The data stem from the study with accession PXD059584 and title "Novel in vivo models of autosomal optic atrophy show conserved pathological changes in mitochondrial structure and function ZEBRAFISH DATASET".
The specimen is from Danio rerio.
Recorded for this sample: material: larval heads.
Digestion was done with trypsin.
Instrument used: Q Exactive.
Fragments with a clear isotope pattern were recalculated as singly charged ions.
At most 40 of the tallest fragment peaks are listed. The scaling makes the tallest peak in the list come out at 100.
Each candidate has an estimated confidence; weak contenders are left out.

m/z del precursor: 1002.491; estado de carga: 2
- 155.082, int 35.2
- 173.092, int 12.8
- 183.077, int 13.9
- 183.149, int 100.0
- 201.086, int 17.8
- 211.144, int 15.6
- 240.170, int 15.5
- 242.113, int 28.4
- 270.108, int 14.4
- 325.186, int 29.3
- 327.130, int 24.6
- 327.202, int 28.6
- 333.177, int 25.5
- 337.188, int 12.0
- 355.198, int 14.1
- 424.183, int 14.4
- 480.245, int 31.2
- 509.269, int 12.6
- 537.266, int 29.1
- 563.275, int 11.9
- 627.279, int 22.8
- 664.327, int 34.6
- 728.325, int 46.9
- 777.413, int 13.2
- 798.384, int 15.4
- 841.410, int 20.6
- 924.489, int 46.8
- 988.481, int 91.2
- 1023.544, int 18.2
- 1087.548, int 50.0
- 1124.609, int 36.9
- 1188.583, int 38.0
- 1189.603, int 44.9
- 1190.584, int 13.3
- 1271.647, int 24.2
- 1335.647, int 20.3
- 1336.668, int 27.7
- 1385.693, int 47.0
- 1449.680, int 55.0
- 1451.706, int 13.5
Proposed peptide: EASGPINFTVFLTM(+15.99)FGEK (high)
Monoisotopic mass: 2002.9710 Da
Explained intensity: 71%
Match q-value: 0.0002
Measured neutral mass: 2002.967 Da
Order not fixed by the main ion series: E1-A2, S3-I6, G16-K18
Assigned peaks: 155.082 (internal GP); 173.092 (a2); 183.077 (b2-H2O); 183.149 (internal PI-CO); 201.086 (b2); 211.144 (internal PI); 242.113 (internal SGP); 270.108 (b3-H2O); 325.186 (internal PIN); 327.130 (b4-H2O); 333.177 (y3); 355.198 (internal SGPI); 424.183 (b5-H2O); 480.245 (y4); 537.266 (b6-H2O); 627.279 (y5); 664.327 (y6-CH4SO); 728.325 (y6); 777.413 (y7-CH4SO); 798.384 (b8-H2O); 841.410 (y7); 988.481 (y8); 1023.544 (y9-CH4SO); 1087.548 (y9); 1188.583 (y10); 1335.647 (y11); 1449.680 (y12)